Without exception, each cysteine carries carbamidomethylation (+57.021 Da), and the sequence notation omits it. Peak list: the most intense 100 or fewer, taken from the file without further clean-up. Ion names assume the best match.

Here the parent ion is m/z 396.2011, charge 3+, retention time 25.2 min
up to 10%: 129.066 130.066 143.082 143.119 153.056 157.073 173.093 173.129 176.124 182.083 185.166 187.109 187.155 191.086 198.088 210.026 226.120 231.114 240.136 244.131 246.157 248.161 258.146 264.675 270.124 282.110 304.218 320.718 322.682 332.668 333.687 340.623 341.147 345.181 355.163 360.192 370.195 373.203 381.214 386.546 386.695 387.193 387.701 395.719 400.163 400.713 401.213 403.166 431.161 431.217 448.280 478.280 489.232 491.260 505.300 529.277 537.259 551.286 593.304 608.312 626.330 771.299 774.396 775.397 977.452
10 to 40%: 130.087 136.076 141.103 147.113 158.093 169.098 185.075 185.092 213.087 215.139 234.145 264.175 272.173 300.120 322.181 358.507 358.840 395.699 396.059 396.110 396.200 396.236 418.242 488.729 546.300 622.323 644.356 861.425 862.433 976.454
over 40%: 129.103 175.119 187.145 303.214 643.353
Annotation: {"175.119": "y1", "303.214": "y2", "418.242": "y3", "546.300": "y4", "643.353": "y5", "322.181": "y5++", "774.396": "y6", "861.425": "y7", "431.217": "y7++", "976.454": "y8", "488.729": "y8++", "537.259": "y9++", "358.507": "y9+++", "158.093": "y1-NH3", "401.213": "y3-NH3", "529.277": "y4-NH3", "626.330": "y5-NH3", "396.200": "precursor+++", "282.110": "PDS-H2O internal", "300.120": "PDS internal", "341.147": "PQD internal", "431.161": "PDSM internal", "176.124": "y1 iso1", "304.218": "y2 iso1", "322.682": "y5++ iso1", "358.840": "y9+++ iso1", "489.232": "y8++ iso1", "644.356": "y5 iso1", "775.397": "y6 iso1", "862.433": "y7 iso1", "977.452": "y8 iso1"}
Peptide call: IPDSMPQDKR
Conf.: 99%
PTMs: none
Formula: C49H83N15O17S
Mass error: +0.2 ppm
Share of listed intensity explained: 43%
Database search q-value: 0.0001

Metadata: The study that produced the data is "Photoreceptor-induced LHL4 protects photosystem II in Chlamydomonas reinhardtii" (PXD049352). The sample comes from Chlamydomonas reinhardtii. Peptides were produced with trypsin as the protease. The data come from Orbitrap Exploris 480.